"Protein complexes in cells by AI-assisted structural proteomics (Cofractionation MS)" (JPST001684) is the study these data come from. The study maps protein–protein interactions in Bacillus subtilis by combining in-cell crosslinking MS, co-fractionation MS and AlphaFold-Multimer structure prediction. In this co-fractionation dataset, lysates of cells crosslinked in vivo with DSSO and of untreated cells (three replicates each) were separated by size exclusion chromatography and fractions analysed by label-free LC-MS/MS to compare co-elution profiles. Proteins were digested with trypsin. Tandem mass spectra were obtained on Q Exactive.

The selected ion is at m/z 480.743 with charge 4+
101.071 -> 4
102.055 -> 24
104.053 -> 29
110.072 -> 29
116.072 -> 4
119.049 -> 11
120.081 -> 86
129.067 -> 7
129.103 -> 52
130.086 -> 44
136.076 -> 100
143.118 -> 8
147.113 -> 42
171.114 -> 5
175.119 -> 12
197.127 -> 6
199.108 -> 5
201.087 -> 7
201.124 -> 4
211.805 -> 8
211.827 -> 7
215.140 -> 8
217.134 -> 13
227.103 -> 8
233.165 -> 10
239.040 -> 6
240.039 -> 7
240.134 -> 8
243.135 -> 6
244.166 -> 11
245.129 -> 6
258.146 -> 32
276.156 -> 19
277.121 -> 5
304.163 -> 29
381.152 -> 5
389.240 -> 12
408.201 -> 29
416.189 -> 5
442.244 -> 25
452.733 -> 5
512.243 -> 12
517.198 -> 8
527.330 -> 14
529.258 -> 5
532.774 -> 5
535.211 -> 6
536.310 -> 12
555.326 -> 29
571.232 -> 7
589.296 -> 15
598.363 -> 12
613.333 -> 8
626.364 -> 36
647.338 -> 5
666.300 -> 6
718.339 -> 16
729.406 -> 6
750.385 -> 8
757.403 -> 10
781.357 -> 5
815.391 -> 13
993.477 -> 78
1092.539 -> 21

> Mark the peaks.
101.071 [Imm-Q], 102.055 [a1], 110.072 [Imm-H], 120.081 [Imm-F], 129.103 [y1-H2O], 130.086 [y1-NH3], 136.076 [Imm-Y], 147.113 [y1], 215.140 [int(LE-CO)], 243.135 [int(LE)], 258.146 [y2-H2O], 276.156 [y2], 277.121 [int(EF)], 381.152 [int(HQD)], 389.240 [y3], 536.310 [y4], 613.333 [b5], 647.338 [y5-H2O], 750.385 [b6], 993.477 [b8], 1092.539 [b9]

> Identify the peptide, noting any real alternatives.
ERDLVHQDVYEFLEK [99%]

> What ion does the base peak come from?
The annotation at m/z 136.076 is Imm-Y, which stands for the immonium ion of tyrosine.

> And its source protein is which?
Carboxylesterase (est, O32232), residues 229 to 243.

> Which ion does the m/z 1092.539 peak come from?
Assignment for m/z 1092.539: b9, i.e. the first 9 residues (ERDLVHQDV), charge 1+.

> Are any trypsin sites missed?
The chain stayed uncut after R2, which makes 1.